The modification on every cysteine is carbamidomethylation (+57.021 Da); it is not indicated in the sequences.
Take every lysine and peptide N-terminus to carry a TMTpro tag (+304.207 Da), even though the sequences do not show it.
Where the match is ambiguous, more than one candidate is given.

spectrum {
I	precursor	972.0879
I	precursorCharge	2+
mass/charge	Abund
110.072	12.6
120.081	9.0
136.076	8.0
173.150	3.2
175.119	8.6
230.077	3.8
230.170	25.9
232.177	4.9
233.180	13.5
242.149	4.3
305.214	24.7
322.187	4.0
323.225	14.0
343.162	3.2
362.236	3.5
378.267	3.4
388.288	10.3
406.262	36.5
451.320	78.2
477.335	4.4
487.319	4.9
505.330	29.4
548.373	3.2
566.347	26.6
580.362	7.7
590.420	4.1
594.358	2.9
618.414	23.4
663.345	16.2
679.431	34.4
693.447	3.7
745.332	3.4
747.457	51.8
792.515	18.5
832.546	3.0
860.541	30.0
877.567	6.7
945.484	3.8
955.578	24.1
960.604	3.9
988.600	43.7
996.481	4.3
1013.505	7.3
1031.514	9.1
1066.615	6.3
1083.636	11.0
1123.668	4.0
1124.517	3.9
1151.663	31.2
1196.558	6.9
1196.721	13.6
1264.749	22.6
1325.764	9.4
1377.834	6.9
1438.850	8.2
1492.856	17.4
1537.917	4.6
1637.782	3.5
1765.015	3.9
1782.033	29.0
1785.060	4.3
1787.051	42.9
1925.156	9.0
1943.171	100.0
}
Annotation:
  136.076 imm Y
  242.149 int. LQ
  305.214 intact tag
  378.267 a1
  406.262 b1
  451.320 y1
  477.335 a2
  487.319 b2-18
  505.330 b2
  566.347 y2
  590.420 a3
  618.414 b3
  679.431 y3
  747.457 b4
  792.515 y4
  832.546 a5
  860.541 b5
  955.578 y5
  960.604 a6
  988.600 b6
  1066.615 y6-17
  1083.636 y6
  1123.668 a7
  1151.663 b7
  1196.721 y7
  1264.749 b8
  1325.764 y8
  1377.834 b9
  1438.850 y9
  1492.856 b10
  1537.917 y10
  1943.171 precursor
Peptide: TVLELQYILDK - 99%
Formula: C78[13C]14H153N15[15N]4O25
Calculated monoisotopic mass: 1942.1636 Da
Error: -1.2 ppm
Matched intensity: 71%
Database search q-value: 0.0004
Organism: Python bivittatus
Measured neutral mass: 1942.161 Da
Order not shown by the fragments: none

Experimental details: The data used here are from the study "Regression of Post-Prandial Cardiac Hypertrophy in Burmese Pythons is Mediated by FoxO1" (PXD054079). Organism: Python bivittatus. Conditions of this sample: material: heart ventricle tissue; mixed: pooled feeding timepoints (TMT multiplex). The digesting enzyme was trypsin. Run on Q Exactive HF-X. Fragment m/z values are singly charged equivalents where a charge could be assigned, and as recorded otherwise.